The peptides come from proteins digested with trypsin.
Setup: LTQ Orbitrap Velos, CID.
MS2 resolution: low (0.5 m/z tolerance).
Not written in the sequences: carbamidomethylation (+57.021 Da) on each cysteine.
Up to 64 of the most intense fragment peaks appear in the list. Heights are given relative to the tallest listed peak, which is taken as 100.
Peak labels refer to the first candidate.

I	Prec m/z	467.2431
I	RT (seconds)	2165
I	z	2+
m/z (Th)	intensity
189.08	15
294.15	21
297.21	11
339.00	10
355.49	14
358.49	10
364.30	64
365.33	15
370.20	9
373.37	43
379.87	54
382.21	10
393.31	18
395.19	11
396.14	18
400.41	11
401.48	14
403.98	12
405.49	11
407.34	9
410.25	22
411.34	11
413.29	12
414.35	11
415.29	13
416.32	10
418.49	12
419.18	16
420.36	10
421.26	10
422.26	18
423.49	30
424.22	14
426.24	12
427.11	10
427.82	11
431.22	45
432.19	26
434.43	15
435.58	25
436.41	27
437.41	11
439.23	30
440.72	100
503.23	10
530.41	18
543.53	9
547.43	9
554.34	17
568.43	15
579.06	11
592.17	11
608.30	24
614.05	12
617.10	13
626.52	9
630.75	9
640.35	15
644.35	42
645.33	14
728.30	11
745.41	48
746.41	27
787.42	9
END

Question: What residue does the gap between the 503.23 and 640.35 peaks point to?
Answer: Peak-to-peak difference 137.12; matches histidine (H), residue mass 137.06.

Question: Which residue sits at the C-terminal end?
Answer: The residue is lysine (K).

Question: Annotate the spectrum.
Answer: 189.08 b2, 294.15 y2, 373.37 y6^2, 431.22 y3, 503.23 b5, 530.41 y4, 640.35 b6, 644.35 y5, 645.33 y5+i, 745.41 y6, 746.41 y6+i, 787.42 b7

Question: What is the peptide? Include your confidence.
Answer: STTNVHFK
Certainty: confident

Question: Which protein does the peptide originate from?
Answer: P110 membrane protein (p110, Q600G1, Mesomycoplasma hyopneumoniae), residues 1183 to 1190.